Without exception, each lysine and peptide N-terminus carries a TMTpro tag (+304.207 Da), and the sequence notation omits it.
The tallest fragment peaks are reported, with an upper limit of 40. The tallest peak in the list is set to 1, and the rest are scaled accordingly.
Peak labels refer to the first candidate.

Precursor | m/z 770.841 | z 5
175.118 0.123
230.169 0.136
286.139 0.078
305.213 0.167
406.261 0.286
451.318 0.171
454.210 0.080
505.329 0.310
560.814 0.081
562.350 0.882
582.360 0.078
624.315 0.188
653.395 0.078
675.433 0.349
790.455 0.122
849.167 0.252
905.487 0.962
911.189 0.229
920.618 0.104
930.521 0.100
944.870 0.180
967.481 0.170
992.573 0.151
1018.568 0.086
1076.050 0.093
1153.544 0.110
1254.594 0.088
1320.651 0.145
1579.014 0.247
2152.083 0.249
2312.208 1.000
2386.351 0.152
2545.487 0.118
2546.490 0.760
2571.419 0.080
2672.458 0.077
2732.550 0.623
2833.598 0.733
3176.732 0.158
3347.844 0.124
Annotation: 175.118 y1 | 286.139 internal GID | 305.213 intact tag | 406.261 b1 | 505.329 b2 | 562.350 b3 | 675.433 b4 | 790.455 b5 | 849.167 y16^3 | 905.487 b6 | 911.189 y18^3 | 920.618 y5 | 944.870 y19^3 | 1018.568 b7 | 1579.014 y8 | 2545.487 y16
Sequence: TVGIDDLTGEPLIQREDDKPETVIKR
Probability: 90%
PTMs: only the fixed ones; Formula: C150[13C]21H288N38[15N]6O54; Calculated monoisotopic mass: 3849.1669 Da; Matched intensity: 44%; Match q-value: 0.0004; Taxon: Mus musculus; Measured neutral mass: 3849.169 Da; Order not shown by the fragments: G9-E10, P11-D18, K19-E21, T22-K25

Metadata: Source organism: Mus musculus. Sample details: strain: C57BL/6J; genotype: wild type; mixed in run: ages 6, 15, 24 and 30 months. The peptides come from proteins digested with trypsin. Which instrument? Orbitrap Fusion Lumos.